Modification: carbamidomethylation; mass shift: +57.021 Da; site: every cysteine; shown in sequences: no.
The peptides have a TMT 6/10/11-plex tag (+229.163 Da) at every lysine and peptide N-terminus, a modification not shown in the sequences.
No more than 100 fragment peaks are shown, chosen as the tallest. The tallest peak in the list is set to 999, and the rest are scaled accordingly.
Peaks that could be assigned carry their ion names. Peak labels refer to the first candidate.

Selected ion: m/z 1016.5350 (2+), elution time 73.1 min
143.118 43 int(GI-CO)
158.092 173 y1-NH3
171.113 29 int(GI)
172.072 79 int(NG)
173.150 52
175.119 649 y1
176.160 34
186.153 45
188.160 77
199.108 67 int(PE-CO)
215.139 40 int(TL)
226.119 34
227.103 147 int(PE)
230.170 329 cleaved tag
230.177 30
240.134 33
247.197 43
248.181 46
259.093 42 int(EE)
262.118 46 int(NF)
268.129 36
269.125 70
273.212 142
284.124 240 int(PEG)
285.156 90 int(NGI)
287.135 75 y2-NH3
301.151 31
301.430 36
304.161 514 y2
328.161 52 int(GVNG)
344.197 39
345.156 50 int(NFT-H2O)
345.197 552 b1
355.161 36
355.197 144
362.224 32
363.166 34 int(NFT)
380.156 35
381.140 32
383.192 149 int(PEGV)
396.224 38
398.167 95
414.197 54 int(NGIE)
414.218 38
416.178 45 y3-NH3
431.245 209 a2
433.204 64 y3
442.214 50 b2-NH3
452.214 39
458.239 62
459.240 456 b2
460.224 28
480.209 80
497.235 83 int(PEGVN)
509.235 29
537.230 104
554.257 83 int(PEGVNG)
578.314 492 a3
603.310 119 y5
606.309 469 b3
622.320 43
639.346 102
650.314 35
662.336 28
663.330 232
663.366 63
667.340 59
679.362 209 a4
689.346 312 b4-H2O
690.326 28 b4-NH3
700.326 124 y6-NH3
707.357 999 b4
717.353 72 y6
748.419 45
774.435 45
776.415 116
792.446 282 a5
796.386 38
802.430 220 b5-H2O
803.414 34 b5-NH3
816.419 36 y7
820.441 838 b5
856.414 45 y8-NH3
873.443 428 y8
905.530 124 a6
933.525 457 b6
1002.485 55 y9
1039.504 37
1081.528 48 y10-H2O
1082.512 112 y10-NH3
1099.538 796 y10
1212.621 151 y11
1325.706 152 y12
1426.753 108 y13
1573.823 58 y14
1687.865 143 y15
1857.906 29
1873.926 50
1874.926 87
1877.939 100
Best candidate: DNFTLIPEGVNGIEER (confidence 0.99)
Elemental formula: C86[13C]4H143N22[15N]O30 | Calculated mass: 2031.0476 Da | Mass error: +3.9 ppm | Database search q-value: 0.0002

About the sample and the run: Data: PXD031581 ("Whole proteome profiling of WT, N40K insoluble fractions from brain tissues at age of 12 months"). Sampled organism(s): Mus musculus. The sample: run type: fraction series; material: hippocampus; time: 12 months of age; extract: RIPA-insoluble fraction (8 M urea, 2% SDS); tmt mix: wild type and N40K transgenic; fraction: 36. Proteins were digested with trypsin. Spectra were recorded on Q Exactive HF using HCD fragmentation.